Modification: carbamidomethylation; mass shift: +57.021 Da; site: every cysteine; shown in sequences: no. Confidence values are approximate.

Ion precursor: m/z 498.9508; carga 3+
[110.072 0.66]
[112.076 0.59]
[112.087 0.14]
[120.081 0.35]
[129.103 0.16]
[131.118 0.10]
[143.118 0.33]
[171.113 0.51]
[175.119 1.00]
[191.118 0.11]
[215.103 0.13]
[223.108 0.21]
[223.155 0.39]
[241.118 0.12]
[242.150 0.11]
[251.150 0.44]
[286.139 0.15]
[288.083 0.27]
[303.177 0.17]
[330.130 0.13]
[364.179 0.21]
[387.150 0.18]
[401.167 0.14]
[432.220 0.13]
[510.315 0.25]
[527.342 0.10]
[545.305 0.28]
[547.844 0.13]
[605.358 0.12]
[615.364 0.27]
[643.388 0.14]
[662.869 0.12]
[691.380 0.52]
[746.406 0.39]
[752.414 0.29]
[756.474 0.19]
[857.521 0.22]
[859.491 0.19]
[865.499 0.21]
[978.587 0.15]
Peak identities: 175.119: y1, 527.342: y4, 547.844: y9²⁺, 605.358: y10²⁺, 662.869: y11²⁺, 691.380: y12²⁺, 171.113: b2, 286.139: b3, 401.167: b4, 510.315: y4-NH3, 752.414: y6-NH3, 865.499: y7-NH3, 978.587: y8-NH3, 143.118: a2, 288.083: internal GDD, 330.130: internal DDV, 387.150: internal GDDV, 112.087: Imm-R-NH3
Peptide: LGDDVLLNQPVRR
Probability: 0.99
Other contenders: -
Mods: none | Elemental formula: C64H111N21O20 | Share of listed intensity explained: 46% | Cleavages seen: 6 of 12 | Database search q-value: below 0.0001 | Stretches of unproven order: V5-Q9, P10-R12

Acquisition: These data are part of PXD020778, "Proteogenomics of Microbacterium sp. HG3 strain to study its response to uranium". The material is from Microbacterium sp. Conditions of this sample: strain: HG3. Cleaved with trypsin. Spectrometer: Q Exactive HF.